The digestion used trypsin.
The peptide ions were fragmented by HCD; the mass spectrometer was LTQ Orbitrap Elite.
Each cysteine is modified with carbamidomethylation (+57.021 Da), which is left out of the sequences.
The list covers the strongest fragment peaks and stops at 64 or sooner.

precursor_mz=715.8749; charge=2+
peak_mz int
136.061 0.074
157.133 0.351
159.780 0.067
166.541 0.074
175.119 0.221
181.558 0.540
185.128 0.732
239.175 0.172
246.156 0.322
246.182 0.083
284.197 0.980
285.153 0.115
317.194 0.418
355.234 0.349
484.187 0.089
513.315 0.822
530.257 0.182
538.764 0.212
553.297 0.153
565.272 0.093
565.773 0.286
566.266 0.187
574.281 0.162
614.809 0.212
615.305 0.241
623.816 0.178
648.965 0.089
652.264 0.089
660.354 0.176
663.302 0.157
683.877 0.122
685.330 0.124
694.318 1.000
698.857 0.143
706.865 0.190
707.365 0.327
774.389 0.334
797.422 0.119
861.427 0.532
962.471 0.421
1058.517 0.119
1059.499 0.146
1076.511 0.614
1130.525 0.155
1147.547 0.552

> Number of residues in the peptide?
Length: 14 residues.

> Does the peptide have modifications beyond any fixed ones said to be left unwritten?
Yes, modified as follows: oxidation on M9.

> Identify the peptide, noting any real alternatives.
ALVANTSNM[+15.9949]PVAAR
Confidence: firm
Could also be: none found

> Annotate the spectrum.
* 157.133 = a(2)
* 175.119 = y(1)
* 185.128 = b(2)
* 246.156 = y(2)
* 284.197 = b(3)
* 317.194 = y(3)
* 355.234 = b(4)
* 513.315 = y(5)
* 538.764 = y(10)²⁺
* 553.297 = b(6)-NH3
* 565.272 = y(11)-H2O²⁺
* 565.773 = y(11)-NH3²⁺
* 574.281 = y(11)²⁺
* 614.809 = y(12)-H2O²⁺
* 615.305 = y(12)-NH3²⁺
* 623.816 = y(12)²⁺
* 660.354 = y(6)
* 683.877 = parent-CH4SO²⁺
* 706.865 = parent-H2O²⁺
* 707.365 = parent-NH3²⁺
* 774.389 = y(7)
* 797.422 = y(8)-CH4SO
* 861.427 = y(8)
* 962.471 = y(9)
* 1059.499 = y(10)-NH3
* 1076.511 = y(10)
* 1130.525 = y(11)-NH3
* 1147.547 = y(11)

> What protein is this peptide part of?
V-type proton ATPase catalytic subunit A (Atp6v1a, P50516), residues 310 to 323.

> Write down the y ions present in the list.
y1, y2, y3, y5, y6, y7, y8, y9, y10, y11 and y12.

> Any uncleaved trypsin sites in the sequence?
No, none.